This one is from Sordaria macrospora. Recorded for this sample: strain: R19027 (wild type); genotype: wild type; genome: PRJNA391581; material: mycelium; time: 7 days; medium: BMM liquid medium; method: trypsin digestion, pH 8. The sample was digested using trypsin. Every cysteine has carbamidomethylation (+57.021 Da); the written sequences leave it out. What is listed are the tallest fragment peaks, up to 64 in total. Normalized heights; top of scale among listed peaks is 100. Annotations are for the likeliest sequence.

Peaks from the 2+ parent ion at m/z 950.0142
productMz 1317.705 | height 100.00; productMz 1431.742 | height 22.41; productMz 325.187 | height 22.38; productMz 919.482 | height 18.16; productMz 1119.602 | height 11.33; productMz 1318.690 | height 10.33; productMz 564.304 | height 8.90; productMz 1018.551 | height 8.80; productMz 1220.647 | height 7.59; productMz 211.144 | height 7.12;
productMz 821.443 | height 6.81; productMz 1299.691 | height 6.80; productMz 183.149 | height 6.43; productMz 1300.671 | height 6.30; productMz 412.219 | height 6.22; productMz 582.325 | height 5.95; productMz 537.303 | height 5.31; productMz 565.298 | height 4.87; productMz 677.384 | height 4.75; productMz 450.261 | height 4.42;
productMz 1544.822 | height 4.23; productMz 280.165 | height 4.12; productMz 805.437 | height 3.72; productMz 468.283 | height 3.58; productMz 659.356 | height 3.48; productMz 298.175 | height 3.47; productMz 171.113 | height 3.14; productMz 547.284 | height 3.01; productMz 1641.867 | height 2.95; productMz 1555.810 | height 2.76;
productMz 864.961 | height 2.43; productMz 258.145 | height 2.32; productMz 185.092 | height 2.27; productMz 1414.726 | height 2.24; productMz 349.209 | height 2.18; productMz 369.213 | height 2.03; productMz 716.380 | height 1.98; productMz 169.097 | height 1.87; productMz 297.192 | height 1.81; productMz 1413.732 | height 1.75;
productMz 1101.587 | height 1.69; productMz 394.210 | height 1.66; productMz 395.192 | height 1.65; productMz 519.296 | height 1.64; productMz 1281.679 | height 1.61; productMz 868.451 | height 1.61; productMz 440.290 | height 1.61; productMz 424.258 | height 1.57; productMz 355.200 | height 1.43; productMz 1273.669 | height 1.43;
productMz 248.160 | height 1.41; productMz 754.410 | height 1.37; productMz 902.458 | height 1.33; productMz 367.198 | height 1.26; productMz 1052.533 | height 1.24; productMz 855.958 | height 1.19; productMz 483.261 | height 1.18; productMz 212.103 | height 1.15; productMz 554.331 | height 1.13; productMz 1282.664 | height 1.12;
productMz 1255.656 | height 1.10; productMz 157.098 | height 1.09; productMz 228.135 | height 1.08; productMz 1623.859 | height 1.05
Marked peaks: y2 +TK at 248.160, y3 +T at 349.209, y4 +T at 450.261, y5 +N at 564.304, y6 +L at 677.384, y7 +Q at 805.437, y8 +N at 919.482, y9 +V at 1018.551, y10 +T at 1119.602, y11 +T at 1220.647, y12 +P at 1317.705, y12^2 at 659.356, y13 +N at 1431.742, y13^2 at 716.380, y14 +L at 1544.822, y15 +P at 1641.867, y15^2 at 821.443, y16^2 +S at 864.961, b2 +VA at 171.113, b3 +S at 258.145, b4 +P at 355.200, b5 +L at 468.283, b6 +N at 582.325, y8-NH3 at 902.458, y10-H2O at 1101.587, y12-H2O at 1299.691, y12-NH3 at 1300.671, y13-H2O at 1413.732, y13-NH3 at 1414.726, y15-H2O at 1623.859, y16-H2O^2 at 855.958, b6-NH3 at 565.298, b13-NH3 at 1318.690, a5 at 440.290, a6 at 554.331, internal SP-CO at 157.098, internal PL-CO at 183.149, internal SP at 185.092, internal PL at 211.144, internal NP at 212.103, internal LN at 228.135, internal SPL-H2O at 280.165, internal SPL at 298.175, internal PLN at 325.187, internal ASPL at 369.213, internal SPLN at 412.219
Leading candidate: VASPLNPTTVNQLNTTTK
Match probability: 99%
Modified residues: none | Formula: C81H139N23O29 | Calculated mass: 1898.0109 Da | Explained intensity: 91% | Bond coverage: 15 of 17 | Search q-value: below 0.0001 | From protein: UBA domain-containing protein (SMACR_03098, A0A8S8ZBP8) | Protein's organism: Sordaria macrospora | Stretches of unproven order: V1-A2, T17-K18